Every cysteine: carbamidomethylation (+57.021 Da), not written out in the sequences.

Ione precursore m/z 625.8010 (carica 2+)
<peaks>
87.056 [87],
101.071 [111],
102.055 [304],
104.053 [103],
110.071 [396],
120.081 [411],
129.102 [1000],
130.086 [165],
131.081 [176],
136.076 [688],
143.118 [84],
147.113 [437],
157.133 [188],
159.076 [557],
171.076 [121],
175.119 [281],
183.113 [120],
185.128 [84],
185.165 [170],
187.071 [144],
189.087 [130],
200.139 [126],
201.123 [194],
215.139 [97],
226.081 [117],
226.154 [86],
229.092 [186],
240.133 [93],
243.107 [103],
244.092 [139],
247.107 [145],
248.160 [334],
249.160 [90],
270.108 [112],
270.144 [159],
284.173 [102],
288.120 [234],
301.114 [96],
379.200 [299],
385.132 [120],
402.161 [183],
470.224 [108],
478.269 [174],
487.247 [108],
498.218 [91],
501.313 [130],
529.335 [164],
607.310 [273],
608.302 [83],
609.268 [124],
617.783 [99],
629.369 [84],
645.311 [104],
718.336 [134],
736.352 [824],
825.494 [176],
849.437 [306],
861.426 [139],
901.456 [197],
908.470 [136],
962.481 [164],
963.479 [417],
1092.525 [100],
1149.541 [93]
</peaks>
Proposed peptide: TGENIEEVMTK
Conf.: 99%
Modifications: none
Calculated monoisotopic mass: 1249.5860 Da
Organism: Nasonia vitripennis
Order taken from the database: none
Peaks accounted for: 129.10 -> y1-H2O; 736.35 -> y6; 159.08 -> b2; 147.11 -> y1; 963.48 -> y8; 248.16 -> y2; 849.44 -> y7; 102.06 -> E immonium; 379.20 -> y3; 607.31 -> y5; 288.12 -> b3; 402.16 -> b4; 131.08 -> a2; 478.27 -> y4; 130.09 -> y1-NH3; 718.34 -> y6-H2O; 385.13 -> b4-NH3; 270.11 -> b3-H2O; 104.05 -> M immonium; 1092.53 -> y9; 301.11 -> internal GEN; 1149.54 -> y10; 498.22 -> b5-NH3; 87.06 -> N immonium

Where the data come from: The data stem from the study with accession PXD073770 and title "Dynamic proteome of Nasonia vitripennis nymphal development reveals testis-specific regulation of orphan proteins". Sample from Nasonia vitripennis. The proteins underwent trypsin digestion. Instrument | Q Exactive HF.